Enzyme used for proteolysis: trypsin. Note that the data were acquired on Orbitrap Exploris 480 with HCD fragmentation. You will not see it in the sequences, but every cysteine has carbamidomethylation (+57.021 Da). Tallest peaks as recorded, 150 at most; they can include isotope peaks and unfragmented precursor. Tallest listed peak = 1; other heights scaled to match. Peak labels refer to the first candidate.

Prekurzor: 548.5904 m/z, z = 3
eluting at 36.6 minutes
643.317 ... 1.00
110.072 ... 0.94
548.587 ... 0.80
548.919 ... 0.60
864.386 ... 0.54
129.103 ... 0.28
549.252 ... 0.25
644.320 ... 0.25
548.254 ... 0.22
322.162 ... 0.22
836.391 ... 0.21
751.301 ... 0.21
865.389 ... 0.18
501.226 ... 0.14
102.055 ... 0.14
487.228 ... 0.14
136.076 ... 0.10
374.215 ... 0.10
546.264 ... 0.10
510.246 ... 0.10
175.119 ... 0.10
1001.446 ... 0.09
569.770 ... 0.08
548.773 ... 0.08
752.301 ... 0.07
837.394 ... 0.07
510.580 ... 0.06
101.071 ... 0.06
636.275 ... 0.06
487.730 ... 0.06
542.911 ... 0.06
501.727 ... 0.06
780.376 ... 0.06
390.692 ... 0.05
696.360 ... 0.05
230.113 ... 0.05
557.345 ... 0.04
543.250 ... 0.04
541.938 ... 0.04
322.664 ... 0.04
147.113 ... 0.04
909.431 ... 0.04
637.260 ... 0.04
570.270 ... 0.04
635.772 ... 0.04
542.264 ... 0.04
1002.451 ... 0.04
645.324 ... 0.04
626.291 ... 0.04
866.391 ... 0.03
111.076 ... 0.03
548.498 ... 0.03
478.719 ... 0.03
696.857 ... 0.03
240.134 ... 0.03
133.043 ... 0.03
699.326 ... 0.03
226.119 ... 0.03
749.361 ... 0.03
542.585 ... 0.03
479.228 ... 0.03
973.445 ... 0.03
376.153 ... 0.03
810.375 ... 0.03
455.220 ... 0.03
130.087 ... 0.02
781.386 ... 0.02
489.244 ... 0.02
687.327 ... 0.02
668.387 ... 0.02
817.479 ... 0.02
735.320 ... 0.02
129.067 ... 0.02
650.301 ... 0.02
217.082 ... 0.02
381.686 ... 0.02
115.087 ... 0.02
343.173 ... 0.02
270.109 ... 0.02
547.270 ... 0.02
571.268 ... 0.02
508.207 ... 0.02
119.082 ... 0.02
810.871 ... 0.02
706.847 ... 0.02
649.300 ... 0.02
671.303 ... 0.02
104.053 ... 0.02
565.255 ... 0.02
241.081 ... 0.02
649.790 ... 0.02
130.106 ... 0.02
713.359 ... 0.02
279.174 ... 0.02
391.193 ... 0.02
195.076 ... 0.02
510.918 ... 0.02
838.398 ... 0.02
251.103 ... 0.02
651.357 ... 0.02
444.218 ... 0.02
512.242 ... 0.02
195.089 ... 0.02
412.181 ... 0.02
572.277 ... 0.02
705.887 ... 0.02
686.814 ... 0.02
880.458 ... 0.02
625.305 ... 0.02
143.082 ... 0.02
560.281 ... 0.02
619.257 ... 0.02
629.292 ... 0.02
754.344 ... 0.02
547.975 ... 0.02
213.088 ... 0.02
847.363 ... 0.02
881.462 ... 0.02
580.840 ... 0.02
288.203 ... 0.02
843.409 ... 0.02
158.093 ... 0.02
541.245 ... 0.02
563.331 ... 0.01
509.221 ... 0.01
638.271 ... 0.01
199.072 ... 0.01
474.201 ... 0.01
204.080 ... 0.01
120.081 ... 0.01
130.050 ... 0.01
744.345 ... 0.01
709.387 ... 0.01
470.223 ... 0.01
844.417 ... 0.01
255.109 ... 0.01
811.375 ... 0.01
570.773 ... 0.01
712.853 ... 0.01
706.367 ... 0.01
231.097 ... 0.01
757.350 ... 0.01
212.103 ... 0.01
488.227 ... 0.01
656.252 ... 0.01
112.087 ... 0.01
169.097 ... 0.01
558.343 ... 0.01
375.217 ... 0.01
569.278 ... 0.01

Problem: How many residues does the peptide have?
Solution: 14 residues in total.

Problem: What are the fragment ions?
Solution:
y1 175.119
y3 374.215
y4 489.244
y5 546.264
y6 643.317
y6 2+ 322.162
y7 780.376
y7 2+ 390.692
y12 2+ 686.814
y13 3+ 510.246
b5 637.260
b6 751.301
b6 2+ 376.153
b7 864.386
b8 1001.446
b8 2+ 501.226
b11 2+ 635.772
b13 2+ 735.320
y1-NH3 158.093
y6-H2O 625.305
y6-NH3 626.291
y7-H2O 2+ 381.686
b2-NH3 255.109
b7-NH3 847.363
a7 836.391
a8 973.445
prec-H2O 3+ 542.585
prec-NH3 3+ 542.911
prec 3+ 548.587
internal-SY 251.103
internal-PGD 270.109
Q immonium 101.071
H immonium 110.072
R-NH3 immonium 112.087
Y immonium 136.076
H immonium isotope 111.076
y6 2+ isotope 322.664
y3 isotope 375.217
y7 2+ isotope 391.193
b8 2+ isotope 501.727
y13 3+ isotope 510.580
y13 3+ 2nd isotope 510.918
prec-NH3 3+ isotope 543.250
y5 isotope 547.270
prec 3+ isotope 548.919
prec 3+ 2nd isotope 549.252
y6 isotope 644.320
y6 2nd isotope 645.324
b6 isotope 752.301
y7 isotope 781.386
a7 isotope 837.394
a7 2nd isotope 838.398
b7 isotope 865.389
b7 2nd isotope 866.391
b8 isotope 1002.451

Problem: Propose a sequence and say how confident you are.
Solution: DRDSYNLHPGDAQR - confident, 99%